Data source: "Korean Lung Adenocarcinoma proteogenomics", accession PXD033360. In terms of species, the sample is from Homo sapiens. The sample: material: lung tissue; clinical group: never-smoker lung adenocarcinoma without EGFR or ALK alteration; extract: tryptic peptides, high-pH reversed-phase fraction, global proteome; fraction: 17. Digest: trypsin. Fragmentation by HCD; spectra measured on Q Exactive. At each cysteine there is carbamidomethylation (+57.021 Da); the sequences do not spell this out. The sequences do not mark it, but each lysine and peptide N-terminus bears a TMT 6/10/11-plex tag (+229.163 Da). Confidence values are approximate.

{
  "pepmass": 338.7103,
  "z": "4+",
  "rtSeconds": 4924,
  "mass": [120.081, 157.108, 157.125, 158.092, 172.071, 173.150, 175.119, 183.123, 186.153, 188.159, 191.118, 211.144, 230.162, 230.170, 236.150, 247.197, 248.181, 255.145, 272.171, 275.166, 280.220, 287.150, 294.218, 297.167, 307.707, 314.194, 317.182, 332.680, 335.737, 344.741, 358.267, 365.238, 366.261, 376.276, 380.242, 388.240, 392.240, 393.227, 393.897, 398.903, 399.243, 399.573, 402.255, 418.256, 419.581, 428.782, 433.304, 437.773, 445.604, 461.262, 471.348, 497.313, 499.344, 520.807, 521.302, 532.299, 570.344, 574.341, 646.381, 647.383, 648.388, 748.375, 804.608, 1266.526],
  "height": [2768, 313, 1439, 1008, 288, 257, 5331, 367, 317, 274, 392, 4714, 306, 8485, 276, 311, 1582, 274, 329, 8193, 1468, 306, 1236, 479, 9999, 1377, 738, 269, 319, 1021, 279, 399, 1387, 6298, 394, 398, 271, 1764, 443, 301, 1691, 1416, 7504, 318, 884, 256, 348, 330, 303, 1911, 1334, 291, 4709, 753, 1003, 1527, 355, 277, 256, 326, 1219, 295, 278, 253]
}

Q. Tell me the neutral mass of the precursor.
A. Subtract 1.00728 from the m/z and multiply the result by 4: 1350.812 Da.

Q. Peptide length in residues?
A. 7 residues long.

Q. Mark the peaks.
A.
120.081 → immonium F
157.108 → y_1-H2O
158.092 → y_1-NH3
175.119 → y_1
230.170 → tag ion
275.166 → y_4++
294.218 → b_1++
314.194 → y_2-NH3
332.680 → y_5++
335.737 → b_2-H2O++
344.741 → b_2++
402.255 → b_3++
437.773 → b_4++
461.262 → y_3-NH3
532.299 → y_4-NH3
748.375 → y_6-NH3

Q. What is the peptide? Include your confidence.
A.
  KTDAFRR, probability 98%

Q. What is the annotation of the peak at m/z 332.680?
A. The identity of the m/z 332.680 peak is y_5++: the last 5 residues (DAFRR), charge 2+.

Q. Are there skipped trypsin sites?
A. Cleavage was missed after K1 and R6, for a total of 2.